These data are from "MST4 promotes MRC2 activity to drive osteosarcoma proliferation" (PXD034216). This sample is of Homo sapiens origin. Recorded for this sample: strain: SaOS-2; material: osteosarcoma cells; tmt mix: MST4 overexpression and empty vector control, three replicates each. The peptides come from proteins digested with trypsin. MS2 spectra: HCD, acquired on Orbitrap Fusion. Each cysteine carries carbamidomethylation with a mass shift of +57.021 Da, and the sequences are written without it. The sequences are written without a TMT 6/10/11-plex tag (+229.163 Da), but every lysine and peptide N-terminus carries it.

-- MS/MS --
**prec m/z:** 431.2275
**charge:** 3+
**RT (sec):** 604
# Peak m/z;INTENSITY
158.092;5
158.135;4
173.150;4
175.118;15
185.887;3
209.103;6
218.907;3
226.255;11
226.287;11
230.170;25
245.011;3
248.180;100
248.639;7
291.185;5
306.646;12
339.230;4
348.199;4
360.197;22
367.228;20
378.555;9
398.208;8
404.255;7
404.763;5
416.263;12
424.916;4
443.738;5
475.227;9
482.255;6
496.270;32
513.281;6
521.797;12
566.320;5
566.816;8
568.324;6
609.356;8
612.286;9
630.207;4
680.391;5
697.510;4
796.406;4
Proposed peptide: HEIAHDGQR [near certain]
PTMs: only the fixed ones
Calculated monoisotopic mass: 1290.6632 Da
Precursor error: -1.9 ppm
Explained intensity: 41%
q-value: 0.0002
Precursor neutral mass: 1290.661 Da
Stretches of unproven order: G7-Q8
Identified fragments:
* 496.270 = b2
* 230.170 = intact tag
* 360.197 = y3
* 367.228 = b1
* 175.118 = y1
* 306.646 = y5^2
* 475.227 = y4
* 612.286 = y5
* 609.356 = b3
* 248.639 = b2^2
* 680.391 = b4
* 158.092 = y1-NH3
* 796.406 = y7
* 339.230 = a1